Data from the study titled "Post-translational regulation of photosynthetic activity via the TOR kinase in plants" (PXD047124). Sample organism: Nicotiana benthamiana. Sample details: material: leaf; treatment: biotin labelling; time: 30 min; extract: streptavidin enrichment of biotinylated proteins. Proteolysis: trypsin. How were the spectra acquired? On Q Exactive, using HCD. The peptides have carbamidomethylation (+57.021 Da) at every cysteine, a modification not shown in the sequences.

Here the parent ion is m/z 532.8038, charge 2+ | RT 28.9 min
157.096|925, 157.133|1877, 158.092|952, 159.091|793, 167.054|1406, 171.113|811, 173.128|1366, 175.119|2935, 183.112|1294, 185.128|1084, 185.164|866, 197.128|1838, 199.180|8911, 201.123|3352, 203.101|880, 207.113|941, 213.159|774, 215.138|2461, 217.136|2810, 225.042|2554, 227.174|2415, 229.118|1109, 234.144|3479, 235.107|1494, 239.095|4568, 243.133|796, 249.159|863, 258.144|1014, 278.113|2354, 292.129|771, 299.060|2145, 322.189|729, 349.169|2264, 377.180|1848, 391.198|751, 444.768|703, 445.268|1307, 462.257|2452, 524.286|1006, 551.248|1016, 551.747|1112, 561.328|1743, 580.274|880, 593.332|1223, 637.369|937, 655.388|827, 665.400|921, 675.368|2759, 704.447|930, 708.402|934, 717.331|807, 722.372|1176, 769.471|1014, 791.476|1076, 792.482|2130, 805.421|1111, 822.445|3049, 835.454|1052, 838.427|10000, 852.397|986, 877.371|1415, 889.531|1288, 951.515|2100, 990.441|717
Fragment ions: y7 = 838.427; a2 = 199.180; y2 = 234.144; y6 = 675.368; y4 = 462.257; b2 = 227.174; y3 = 349.169; y8 = 951.515; internal YNV = 377.180; y5 = 561.328; parent-NH3^2 = 524.286; internal LYN = 391.198
Sequences that fit:
#1 ILYNVLDSK, 0.50
#2 LLYNVLDSK, 0.50
The I/L forms fit the peaks equally well.